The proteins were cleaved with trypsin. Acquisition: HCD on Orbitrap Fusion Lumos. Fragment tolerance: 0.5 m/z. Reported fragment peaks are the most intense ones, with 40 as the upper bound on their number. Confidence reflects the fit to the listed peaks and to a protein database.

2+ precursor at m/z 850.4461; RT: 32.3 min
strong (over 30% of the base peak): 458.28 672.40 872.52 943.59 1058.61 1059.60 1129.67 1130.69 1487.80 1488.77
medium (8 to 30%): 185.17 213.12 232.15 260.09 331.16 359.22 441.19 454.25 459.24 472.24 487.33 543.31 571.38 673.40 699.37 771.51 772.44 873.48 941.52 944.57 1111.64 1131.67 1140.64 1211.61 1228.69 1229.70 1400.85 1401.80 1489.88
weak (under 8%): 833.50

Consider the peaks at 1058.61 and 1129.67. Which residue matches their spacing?
That is a gap of 71.06, so it matches alanine (A) (residue mass 71.04).

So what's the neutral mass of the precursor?
Taking the proton mass 1.00728 off the m/z and then multiplying by 2 gives 1698.878 Da.

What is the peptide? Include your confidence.
- LVSGDVADATVTIPEGR (0.99)

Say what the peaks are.
232.15 is y2, 458.28 is y4, 672.40 is y6, 771.51 is y7, 872.52 is y8, 943.59 is y9, 1058.61 is y10, 1129.67 is y11, 1228.69 is y12, 1400.85 is y14, 1487.80 is y15, 213.12 is b2, 472.24 is b5, 441.19 is y4-17, 1211.61 is y12-17, 454.25 is b5-18, 185.17 is a2, 543.31 is a6, 571.38 is y5 or b6, 1111.64 is b12-18 or y11-18, 459.24 is y4 M+1, 673.40 is y6 M+1, 772.44 is y7 M+1, 873.48 is y8 M+1, 944.57 is y9 M+1, 1059.60 is y10 M+1, 1130.69 is y11 M+1, 1229.70 is y12 M+1, 1401.80 is y14 M+1, 1488.77 is y15 M+1

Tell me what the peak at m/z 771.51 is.
Ion: y7. m/z: 771.51. Corresponds to the last 7 residues (VTIPEGR), charge 1+.

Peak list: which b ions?
b2 and b5.

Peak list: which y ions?
y2, y4, y6, y7, y8, y9, y10, y11, y12, y14 and y15.

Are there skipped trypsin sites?
It has none.